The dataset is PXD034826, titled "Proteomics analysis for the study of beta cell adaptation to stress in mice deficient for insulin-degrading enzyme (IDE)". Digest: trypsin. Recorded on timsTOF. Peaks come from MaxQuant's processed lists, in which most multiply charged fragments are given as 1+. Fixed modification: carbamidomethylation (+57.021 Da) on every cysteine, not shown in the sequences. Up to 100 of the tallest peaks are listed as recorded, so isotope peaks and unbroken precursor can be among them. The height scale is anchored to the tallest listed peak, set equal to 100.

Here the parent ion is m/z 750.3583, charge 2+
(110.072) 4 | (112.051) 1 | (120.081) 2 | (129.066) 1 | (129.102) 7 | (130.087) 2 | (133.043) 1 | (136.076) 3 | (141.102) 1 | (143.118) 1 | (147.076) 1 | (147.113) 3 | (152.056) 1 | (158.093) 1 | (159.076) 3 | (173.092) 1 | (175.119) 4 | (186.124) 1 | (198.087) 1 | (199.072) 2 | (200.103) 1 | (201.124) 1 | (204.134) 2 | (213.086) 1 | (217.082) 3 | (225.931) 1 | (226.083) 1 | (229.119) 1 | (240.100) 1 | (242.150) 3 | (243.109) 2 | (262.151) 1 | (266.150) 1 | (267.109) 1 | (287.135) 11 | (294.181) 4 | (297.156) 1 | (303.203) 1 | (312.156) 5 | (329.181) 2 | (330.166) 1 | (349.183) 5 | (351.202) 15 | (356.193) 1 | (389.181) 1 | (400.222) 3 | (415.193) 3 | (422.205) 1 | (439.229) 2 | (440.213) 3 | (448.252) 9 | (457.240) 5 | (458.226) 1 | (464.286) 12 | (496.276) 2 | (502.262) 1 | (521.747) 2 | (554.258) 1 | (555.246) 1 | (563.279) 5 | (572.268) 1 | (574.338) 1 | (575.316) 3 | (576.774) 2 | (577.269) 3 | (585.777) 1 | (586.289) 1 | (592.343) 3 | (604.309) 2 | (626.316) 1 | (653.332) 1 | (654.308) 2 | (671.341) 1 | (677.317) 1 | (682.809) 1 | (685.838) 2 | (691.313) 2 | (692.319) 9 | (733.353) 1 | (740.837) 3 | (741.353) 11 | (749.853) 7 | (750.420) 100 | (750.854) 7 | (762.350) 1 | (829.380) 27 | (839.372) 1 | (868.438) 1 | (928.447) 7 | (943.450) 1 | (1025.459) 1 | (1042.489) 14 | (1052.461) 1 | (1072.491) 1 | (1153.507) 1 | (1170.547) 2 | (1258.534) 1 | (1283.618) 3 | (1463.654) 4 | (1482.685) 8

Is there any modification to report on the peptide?
None.

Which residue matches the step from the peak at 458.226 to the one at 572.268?
Gap: 114.042 | Match: asparagine (N) | Residue mass: 114.043

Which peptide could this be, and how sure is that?
ESLQNVHEDVSSR
Est. probability: 99%
Next best: none

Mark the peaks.
110.072 Imm-H; 158.093 y(1)-NH3; 175.119 y(1); 199.072 b(2)-H2O; 201.124 int. SL; 217.082 b(2); 242.150 int. LQ; 243.109 int. QN; 262.151 y(2); 267.109 int. HE; 312.156 b(3)-H2O; 329.181 int. SLQ; 330.166 b(3); 349.183 y(3); 356.193 int. LQN; 415.193 y(7)++; 440.213 b(4)-H2O; 448.252 y(4); 458.226 b(4); 521.747 y(9)++; 554.258 b(5)-H2O; 555.246 b(5)-NH3; 563.279 y(5); 572.268 b(5); 576.774 y(10)-H2O++; 577.269 y(10)-NH3++; 585.777 y(10)++; 653.332 b(6)-H2O; 654.308 b(6)-NH3; 671.341 b(6); 677.317 y(12)-NH3++; 685.838 y(12)++; 692.319 y(6); 741.353 prec-H2O++; 829.380 y(7); 928.447 y(8); 1025.459 y(9)-NH3; 1042.489 y(9); 1052.461 b(9); 1170.547 y(10)

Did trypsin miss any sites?
None.

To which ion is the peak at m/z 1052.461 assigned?
The signal at m/z 1052.461 corresponds to b(9), namely the first 9 residues (ESLQNVHED), charge 1+.

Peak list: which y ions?
y1, y2, y3, y4, y5, y6, y7, y8, y9, y10 and y12.

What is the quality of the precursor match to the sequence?
The expected m/z is 750.3579, making the error +0.6 ppm.